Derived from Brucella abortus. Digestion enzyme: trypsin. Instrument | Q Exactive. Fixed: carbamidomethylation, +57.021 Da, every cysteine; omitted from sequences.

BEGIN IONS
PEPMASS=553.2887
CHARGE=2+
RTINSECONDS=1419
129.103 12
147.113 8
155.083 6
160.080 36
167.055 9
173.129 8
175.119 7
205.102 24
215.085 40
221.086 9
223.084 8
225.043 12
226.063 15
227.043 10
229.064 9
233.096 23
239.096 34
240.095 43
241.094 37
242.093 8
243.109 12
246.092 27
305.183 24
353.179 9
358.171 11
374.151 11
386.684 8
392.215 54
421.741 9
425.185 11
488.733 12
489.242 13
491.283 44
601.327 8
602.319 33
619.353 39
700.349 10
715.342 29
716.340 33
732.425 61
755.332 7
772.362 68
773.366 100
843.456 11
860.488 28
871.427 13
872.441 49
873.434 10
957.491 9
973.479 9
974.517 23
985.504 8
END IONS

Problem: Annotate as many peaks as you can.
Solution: 147.11 [y1], 305.18 [y3], 392.22 [y4], 491.28 [y5], 732.43 [y7], 860.49 [y8], 246.09 [b2], 374.15 [b3], 129.10 [y1-H2O], 601.33 [y6-H2O], 602.32 [y6-NH3], 843.46 [y8-NH3], 421.74 [y8-H2O++], 229.06 [b2-NH3]

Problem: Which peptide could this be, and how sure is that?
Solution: MNQLQVSGTK - near certain

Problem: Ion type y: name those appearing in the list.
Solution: y1, y3, y4, y5, y7 and y8.

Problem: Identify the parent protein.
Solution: Translation initiation factor IF-2 (infB, Q57AA0), residues 748 to 757.